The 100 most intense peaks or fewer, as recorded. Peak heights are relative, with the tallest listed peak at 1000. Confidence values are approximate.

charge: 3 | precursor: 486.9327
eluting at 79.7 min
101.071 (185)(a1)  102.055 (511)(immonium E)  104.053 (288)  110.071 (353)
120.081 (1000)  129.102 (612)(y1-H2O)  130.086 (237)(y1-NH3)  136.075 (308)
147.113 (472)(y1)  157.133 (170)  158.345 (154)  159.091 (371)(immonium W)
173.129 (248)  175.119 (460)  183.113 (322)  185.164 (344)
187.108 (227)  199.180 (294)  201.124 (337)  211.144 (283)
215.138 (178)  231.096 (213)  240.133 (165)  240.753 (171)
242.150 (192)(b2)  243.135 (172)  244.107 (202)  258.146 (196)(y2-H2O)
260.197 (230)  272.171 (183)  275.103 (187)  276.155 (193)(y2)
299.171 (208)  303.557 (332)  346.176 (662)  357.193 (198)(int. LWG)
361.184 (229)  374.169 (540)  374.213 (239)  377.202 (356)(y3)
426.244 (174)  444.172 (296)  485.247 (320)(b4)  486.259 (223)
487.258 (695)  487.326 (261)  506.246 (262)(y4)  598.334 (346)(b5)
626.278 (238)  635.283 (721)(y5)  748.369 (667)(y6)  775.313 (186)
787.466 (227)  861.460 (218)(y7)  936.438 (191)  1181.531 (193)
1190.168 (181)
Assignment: QLWGLLIEETEK
Confidence: 99%
Runners-up: none
PTMs: none
Monoisotopic mass: 1457.7766 Da
Mass error: -0.2 ppm
Matched intensity: 34%
Bonds covered: 9 of 11
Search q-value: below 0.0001
From protein: Spectrin beta chain (SPTBN1, A0A3Q1MXU7)

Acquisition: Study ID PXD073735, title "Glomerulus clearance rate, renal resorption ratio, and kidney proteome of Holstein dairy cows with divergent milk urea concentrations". Sample from Bos taurus. Sample details: strain: German Holstein; material: kidney cortex and medulla; medium: total mixed ration, 15% crude protein. The protease here was trypsin. The spectra were recorded on Q Exactive HF.